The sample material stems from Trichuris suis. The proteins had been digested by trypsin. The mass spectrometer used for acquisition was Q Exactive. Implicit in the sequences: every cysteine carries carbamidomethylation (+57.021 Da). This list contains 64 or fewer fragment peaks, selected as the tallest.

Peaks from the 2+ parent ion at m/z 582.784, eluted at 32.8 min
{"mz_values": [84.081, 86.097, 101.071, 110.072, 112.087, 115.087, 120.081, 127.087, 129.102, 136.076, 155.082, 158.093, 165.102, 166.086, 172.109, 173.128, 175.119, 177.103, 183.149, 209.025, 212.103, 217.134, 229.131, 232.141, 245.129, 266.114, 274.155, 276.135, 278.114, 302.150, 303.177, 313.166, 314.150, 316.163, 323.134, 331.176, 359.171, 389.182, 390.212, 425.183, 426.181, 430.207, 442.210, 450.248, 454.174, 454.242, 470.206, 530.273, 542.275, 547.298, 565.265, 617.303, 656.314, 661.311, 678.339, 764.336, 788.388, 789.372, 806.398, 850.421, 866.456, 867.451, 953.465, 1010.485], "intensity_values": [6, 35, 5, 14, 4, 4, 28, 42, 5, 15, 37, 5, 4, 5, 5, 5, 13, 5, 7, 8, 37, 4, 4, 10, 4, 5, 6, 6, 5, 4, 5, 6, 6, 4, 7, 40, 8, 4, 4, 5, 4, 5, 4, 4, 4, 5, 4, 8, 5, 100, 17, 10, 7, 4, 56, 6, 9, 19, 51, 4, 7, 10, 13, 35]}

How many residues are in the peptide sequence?
11 residues long.

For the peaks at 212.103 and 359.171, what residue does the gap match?
Subtraction gives 147.068, which matches the residue mass of phenylalanine (F) (147.068).

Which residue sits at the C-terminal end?
Arginine (R)

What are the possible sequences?
#1 GPGFQMPFAGR (confidence 99%)

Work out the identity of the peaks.
101.071 imm(Q)
112.087 imm(R-NH3)
120.081 imm(F)
127.087 a2
155.082 b2
158.093 y1-NH3
175.119 y1
212.103 b3
217.134 internal PF-CO
232.141 y2
245.129 internal PF
274.155 y5++
276.135 internal FQ
302.150 internal PGF
303.177 y3
316.163 internal PFA
331.176 a4
359.171 b4
430.207 internal PGFQ
450.248 y4
470.206 b5-NH3
530.273 y5-NH3
547.298 y5
661.311 y6-NH3
678.339 y6
789.372 y7-NH3
806.398 y7
953.465 y8
1010.485 y9